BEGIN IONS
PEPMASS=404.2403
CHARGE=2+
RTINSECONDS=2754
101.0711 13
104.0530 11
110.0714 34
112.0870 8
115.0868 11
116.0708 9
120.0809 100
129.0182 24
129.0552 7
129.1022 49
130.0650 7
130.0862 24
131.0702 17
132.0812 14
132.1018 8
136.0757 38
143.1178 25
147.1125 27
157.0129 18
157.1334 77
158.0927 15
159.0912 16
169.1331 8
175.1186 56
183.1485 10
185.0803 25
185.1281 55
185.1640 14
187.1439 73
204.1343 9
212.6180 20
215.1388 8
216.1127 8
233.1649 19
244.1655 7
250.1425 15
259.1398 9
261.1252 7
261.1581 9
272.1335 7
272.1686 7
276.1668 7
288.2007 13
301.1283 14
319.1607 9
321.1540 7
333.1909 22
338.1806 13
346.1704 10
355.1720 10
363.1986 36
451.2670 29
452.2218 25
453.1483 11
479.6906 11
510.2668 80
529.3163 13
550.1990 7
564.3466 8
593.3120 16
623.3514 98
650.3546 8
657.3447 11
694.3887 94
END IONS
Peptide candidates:
* IALFSTR, confident
PTMs: none
Molecular formula: C37H62N10O10
Precursor error: +1.2 ppm
Matched intensity: 46%
Backbone bonds with an ion: 6 of 6
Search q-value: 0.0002
Observed mass: 806.466 Da
Order not fixed by the main ion series: none
Fragment matches: [(112.0870, "R-NH3 immonium"), (120.0809, "F immonium"), (157.1334, "a2"), (158.0927, "y1-NH3"), (175.1186, "y1"), (185.1281, "b2"), (233.1649, "int LF-CO"), (259.1398, "y2-NH3"), (261.1581, "int LF"), (276.1668, "y2"), (346.1704, "y3-NH3"), (363.1986, "y3"), (510.2668, "y4"), (623.3514, "y5"), (694.3887, "y6")]

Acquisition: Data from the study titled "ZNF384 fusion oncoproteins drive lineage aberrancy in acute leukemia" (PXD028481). The biological material was derived from Homo sapiens. Enzyme: trypsin. Instrument = Q Exactive; fragmentation = HCD.